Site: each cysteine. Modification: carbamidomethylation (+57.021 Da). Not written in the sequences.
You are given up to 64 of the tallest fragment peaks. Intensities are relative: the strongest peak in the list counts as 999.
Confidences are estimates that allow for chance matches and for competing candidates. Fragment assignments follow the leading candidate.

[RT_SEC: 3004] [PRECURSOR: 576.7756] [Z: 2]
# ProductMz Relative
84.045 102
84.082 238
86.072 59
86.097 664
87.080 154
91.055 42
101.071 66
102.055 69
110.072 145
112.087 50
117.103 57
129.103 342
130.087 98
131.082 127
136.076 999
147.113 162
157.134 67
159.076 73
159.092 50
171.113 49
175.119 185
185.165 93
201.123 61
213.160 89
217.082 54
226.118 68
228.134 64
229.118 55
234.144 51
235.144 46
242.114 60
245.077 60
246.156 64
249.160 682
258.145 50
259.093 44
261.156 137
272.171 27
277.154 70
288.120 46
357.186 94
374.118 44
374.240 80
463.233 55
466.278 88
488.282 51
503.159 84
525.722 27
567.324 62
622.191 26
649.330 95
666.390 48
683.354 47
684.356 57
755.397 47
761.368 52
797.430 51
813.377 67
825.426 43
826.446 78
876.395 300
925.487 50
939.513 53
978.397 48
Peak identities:
- 147.113: y1 +K
- 261.156: y2 +N
- 374.240: y3 +L
- 761.368: y6 +Q(+0.98)EE
- 876.395: y7 +D
- 277.154: b2 +YI
- 129.103: y1-H2O
- 130.087: y1-NH3
- 249.160: a2
- 201.123: int(ID-CO)
- 217.082: int(DQ(+0.98)-CO)
- 228.134: int(LN)
- 229.118: int(ID)
- 245.077: int(DQ(+0.98))
- 259.093: int(Q(+0.98)E)
- 374.118: int(DQ(+0.98)E)
- 503.159: int(DQ(+0.98)EE)
- 84.045: immonium E-H2O
- 84.082: immonium K-NH3
- 86.097: immonium L/I
- 102.055: immonium E
- 136.076: immonium Y
Assignment: YIDQ(+0.98)EELNK, very high, 99%
Modified residues: deamidation on Q4 | Elemental formula: C50H77N11O20 | Precursor mass error: +1.7 ppm | Intensity explained: 61% | Backbone bonds with an ion: 5 of 8 | Order taken from the database: Y1-I2, Q4-E6

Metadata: The sample material stems from Homo sapiens. Experimental condition: material: cell line; strain: JHOS4. Proteolysis was carried out with trypsin. The experiment used HCD for fragmentation.